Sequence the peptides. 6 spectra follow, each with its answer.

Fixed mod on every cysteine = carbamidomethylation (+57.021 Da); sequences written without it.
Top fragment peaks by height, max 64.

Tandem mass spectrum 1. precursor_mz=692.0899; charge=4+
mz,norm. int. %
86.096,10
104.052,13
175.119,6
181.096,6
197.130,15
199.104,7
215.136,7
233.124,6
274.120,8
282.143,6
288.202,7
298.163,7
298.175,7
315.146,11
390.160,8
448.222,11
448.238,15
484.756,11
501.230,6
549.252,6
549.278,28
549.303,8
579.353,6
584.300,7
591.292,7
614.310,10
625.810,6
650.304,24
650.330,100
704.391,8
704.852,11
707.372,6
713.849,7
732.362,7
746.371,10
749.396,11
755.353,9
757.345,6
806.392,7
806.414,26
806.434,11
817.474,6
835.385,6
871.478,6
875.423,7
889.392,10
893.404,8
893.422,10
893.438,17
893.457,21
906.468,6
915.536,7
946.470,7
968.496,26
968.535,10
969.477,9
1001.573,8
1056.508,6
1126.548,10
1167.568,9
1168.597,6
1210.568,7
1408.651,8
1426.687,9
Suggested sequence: LTAPNEWRASVYLNDSLNKCSNGR
Est. probability: 0.90
Other contenders: none in contention
Modified residues: only the fixed ones
Theoretical neutral mass: 2764.3351 Da
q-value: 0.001
Ions assigned: [(86.096, "Imm-L/I"), (175.119, "y1"), (197.130, "b2-H2O"), (215.136, "b2"), (484.756, "b8^2"), (835.385, "y7"), (968.496, "b8"), (1126.548, "b10"), (1210.568, "b21^2")]

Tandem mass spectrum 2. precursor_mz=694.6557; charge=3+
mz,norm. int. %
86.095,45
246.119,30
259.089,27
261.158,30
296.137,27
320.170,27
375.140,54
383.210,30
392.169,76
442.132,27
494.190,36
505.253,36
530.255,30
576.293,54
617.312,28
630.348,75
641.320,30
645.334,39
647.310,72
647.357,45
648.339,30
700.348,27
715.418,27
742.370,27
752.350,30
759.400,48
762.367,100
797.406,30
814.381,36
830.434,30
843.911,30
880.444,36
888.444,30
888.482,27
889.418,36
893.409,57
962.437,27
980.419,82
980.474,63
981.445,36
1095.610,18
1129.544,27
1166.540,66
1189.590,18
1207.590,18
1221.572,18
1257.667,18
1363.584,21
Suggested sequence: SSNQLSWLSVSMDAALGCR
Est. probability: 0.90
Other contenders: none in contention
Modified residues: only the fixed ones
Theoretical neutral mass: 2080.9670 Da
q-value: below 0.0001
Ions assigned: [(86.095, "Imm-L/I"), (375.140, "y3-NH3"), (392.169, "y3"), (505.253, "y4"), (530.255, "b5"), (576.293, "y5"), (762.367, "y7"), (888.444, "y16-H2O^2"), (893.409, "y8"), (962.437, "y9-H2O"), (980.419, "y9"), (1166.540, "y11"), (1189.590, "b11")]

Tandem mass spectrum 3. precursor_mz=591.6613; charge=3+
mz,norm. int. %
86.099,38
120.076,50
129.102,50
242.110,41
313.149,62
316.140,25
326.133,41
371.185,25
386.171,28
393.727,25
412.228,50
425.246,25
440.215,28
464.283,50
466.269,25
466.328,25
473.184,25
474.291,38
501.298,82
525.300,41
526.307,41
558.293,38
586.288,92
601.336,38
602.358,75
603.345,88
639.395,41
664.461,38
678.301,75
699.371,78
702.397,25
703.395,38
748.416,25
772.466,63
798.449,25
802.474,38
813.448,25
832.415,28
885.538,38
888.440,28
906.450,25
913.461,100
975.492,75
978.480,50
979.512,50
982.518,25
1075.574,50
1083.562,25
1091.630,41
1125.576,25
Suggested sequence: FCAEGIPLLGILVQSR
Est. probability: 0.90
Other contenders: none in contention
Modified residues: only the fixed ones
Theoretical neutral mass: 1771.9655 Da
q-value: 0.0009
Ions assigned: [(86.099, "Imm-L/I"), (602.358, "y5"), (678.301, "b6"), (772.466, "y7"), (813.448, "y15^2"), (885.538, "y8"), (888.440, "b8")]

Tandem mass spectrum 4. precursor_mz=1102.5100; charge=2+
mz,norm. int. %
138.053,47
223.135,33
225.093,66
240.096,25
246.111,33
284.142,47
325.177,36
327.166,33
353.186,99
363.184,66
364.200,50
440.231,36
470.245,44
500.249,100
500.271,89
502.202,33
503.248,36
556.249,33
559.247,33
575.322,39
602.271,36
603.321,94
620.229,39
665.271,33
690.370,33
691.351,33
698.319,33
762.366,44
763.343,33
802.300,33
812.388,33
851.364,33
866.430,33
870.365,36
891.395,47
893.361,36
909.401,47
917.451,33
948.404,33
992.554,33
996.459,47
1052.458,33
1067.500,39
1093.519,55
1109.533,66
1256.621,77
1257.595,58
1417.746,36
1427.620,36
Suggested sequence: [Gln->pyro-Glu]-QQILHSEEFLSFFDHSTR
Est. probability: 0.99
Other contenders: none in contention
Modified residues: cyclisation to pyroglutamate on the N-terminus
Theoretical neutral mass: 2203.0334 Da
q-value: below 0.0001
Ions assigned: [(240.096, "b2"), (353.186, "b3"), (500.249, "y4"), (603.321, "b5"), (690.370, "b6"), (762.366, "y6"), (891.395, "y7-H2O"), (917.451, "y15-H2O^2"), (996.459, "y8"), (1093.519, "parent-H2O^2"), (1109.533, "y9"), (1256.621, "y10")]

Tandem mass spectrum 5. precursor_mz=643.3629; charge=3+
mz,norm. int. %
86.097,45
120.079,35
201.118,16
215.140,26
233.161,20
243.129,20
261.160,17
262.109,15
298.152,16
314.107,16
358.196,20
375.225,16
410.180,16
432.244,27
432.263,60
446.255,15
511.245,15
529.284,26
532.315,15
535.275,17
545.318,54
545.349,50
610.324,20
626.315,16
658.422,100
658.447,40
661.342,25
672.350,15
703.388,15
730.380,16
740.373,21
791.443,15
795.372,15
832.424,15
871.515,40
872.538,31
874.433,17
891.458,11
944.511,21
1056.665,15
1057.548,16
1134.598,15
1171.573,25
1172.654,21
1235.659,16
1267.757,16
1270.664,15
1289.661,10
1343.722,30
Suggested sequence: FLTGLEPDAINVLIGSIR
Est. probability: 0.90
Other contenders: none in contention
Modified residues: none
Theoretical neutral mass: 1927.0779 Da
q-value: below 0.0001
Ions assigned: [(86.097, "Imm-L/I"), (120.079, "Imm-F"), (233.161, "a2"), (261.160, "b2"), (432.263, "y4"), (532.315, "b5"), (545.349, "y5"), (610.324, "PDAINV internal"), (658.422, "y6"), (1057.548, "b10"), (1267.757, "y12"), (1270.664, "b12")]

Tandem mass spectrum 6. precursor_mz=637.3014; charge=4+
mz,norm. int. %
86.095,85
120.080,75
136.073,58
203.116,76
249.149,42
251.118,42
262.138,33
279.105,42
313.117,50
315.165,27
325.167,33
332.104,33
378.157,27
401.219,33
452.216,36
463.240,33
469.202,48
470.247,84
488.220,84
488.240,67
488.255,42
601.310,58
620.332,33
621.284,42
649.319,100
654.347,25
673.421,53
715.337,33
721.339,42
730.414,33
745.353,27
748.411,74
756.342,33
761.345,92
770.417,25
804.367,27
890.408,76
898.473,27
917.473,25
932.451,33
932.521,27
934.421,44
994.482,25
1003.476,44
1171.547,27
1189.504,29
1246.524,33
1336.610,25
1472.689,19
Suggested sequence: FMPIMQWLYFDALECLPEDK
Est. probability: 0.90
Other contenders: none in contention
Modified residues: only the fixed ones
Theoretical neutral mass: 2545.1732 Da
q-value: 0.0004
Ions assigned: [(86.095, "Imm-L/I"), (120.080, "Imm-F"), (136.073, "Imm-Y"), (251.118, "a2"), (262.138, "y2"), (488.240, "y4"), (601.310, "y5"), (761.345, "y6"), (890.408, "y7"), (934.421, "b7"), (1003.476, "y8"), (1171.547, "y10-H2O"), (1336.610, "y11"), (1472.689, "b11")]

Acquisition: Taxonomy: Homo sapiens. Shotgun proteome profiling of a human induced pluripotent stem cell line using a long monolithic silica C18 column without prefractionation. Replicate injections were measured to build a protein database; no experimental comparison is designed. Tryptic peptides from 4 µg cell lysate, injected onto 2 m monolithic silica C18 capillary column (100 µm i.d.), 8 h gradient at 500 nL/min, TripleTOF 5600. Digestion: trypsin. Acquisition was done on TripleTOF 5600.